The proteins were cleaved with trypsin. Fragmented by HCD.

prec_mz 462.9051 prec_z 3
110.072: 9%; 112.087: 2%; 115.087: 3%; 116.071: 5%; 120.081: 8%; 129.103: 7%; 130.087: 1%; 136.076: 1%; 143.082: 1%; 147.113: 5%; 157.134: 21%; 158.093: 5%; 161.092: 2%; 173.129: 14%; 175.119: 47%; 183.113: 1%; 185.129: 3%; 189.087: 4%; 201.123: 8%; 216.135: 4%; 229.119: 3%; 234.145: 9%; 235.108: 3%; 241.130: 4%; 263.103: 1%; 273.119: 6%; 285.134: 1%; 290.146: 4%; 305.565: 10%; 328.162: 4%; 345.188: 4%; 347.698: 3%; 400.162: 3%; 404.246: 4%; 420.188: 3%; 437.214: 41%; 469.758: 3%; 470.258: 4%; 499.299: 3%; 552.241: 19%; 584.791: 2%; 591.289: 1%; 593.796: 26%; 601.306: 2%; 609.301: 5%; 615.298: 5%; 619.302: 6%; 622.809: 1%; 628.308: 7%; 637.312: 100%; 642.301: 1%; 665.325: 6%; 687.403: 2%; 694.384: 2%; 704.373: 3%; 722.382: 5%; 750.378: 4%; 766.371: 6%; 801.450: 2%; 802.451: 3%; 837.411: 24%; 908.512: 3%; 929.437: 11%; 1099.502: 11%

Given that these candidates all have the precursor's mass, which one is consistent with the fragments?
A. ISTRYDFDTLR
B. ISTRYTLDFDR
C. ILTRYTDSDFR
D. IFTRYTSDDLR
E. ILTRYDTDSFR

Candidate B, ISTRYTLDFDR. b and y ions matched in the spectrum: 7 for A, 11 for B, 3 for C, 3 for D and 2 for E.

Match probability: 0.99
Ions assigned:
112.087,immonium R-NH3
120.081,immonium F
136.076,immonium Y
158.093,y1-NH3
161.092,internal ST-CO
173.129,a2
175.119,y1
183.113,b2-H2O
189.087,internal ST
201.123,b2
229.119,internal LD
235.108,internal DF-CO
263.103,internal DF
273.119,y2-NH3
290.146,y2
345.188,internal STR
420.188,y3-NH3
437.214,y3
552.241,y4
584.791,y9-H2O 2+
593.796,y9 2+
628.308,y10-H2O 2+
637.312,y10 2+
665.325,y5
694.384,a6
704.373,b6-H2O
722.382,b6
766.371,y6
929.437,y7